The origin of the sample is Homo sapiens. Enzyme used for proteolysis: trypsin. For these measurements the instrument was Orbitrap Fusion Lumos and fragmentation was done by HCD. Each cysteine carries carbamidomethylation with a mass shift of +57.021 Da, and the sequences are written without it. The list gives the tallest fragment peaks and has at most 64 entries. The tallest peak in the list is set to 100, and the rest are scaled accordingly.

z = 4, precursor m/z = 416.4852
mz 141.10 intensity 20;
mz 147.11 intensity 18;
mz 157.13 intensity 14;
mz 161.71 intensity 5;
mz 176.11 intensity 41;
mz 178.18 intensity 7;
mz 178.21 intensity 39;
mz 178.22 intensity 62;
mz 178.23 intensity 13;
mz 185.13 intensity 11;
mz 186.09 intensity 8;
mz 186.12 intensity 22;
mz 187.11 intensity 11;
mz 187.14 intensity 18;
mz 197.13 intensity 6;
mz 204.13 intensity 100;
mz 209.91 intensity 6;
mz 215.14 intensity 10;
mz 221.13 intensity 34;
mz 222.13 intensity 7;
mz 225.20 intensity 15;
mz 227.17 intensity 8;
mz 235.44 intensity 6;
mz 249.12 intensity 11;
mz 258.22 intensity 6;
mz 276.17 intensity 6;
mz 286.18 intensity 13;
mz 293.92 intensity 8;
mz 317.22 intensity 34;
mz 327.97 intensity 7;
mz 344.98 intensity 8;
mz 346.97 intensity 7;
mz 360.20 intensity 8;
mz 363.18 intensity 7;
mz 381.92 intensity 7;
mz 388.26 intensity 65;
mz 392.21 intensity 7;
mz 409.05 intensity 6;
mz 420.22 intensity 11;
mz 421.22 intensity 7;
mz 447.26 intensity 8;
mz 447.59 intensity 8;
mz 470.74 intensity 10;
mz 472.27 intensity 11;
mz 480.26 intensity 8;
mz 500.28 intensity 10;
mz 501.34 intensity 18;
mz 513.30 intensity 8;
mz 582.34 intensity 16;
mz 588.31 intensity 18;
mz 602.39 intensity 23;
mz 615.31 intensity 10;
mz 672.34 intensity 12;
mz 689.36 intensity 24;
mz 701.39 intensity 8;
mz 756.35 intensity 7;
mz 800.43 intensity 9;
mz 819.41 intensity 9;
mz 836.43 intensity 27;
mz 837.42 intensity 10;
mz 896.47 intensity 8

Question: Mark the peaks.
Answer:
y1 +K: 147.11
y2 +G: 204.13
y3 +I: 317.22
y4 +A: 388.26
y5 +I: 501.34
y6 +T: 602.39
y12+++: 472.27
b2 +FT: 249.12
b7: 819.41
y2-H2O: 186.12
y2-NH3: 187.11
a2: 221.13
int(TIA): 286.18

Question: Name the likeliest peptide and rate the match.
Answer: FTLRDEGK[+114.0429]TIAIGK
Reliability: very high, 99%

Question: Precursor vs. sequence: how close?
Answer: Expected m/z 416.4848; deviation +1.0 ppm.

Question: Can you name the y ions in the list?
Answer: y1, y2, y3, y4, y5, y6 and y12.

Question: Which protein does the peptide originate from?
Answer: Eukaryotic peptide chain release factor GTP-binding subunit ERF3B (GSPT2, Q8IYD1), residues 606 to 619 (other genes whose proteins hold it: 1).

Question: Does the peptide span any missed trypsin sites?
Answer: 1 skipped, after R4.